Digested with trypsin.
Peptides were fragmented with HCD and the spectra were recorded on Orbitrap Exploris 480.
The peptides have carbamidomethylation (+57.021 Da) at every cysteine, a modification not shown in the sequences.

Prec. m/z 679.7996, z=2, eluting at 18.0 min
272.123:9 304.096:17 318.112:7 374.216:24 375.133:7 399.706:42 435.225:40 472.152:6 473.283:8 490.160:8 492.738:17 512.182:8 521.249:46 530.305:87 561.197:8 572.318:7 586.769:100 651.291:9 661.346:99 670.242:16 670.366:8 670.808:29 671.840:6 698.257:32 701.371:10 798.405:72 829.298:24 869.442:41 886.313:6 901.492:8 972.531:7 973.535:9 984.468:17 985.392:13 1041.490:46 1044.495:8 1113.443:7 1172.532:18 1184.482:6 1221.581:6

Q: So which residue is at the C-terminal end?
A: The residue is arginine (R).

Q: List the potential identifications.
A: GEMGDAHMGVQAR (prob. 0.99)

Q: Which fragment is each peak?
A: 304.096 (internal MGD); 318.112 (b3); 374.216 (y3); 375.133 (b4); 399.706 (y7(2+)); 435.225 (y8(2+)); 472.152 (b5-H2O); 473.283 (y4); 490.160 (b5); 492.738 (y9(2+)); 521.249 (y10(2+)); 530.305 (y5); 561.197 (b6); 586.769 (y11(2+)); 651.291 (y12(2+)); 661.346 (y6); 698.257 (b7); 798.405 (y7); 829.298 (b8); 869.442 (y8); 886.313 (b9); 984.468 (y9); 985.392 (b10); 1041.490 (y10); 1113.443 (b11); 1172.532 (y11); 1184.482 (b12)

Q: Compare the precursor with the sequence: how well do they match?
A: A theoretical m/z of 679.8006 puts the error at -1.5 ppm.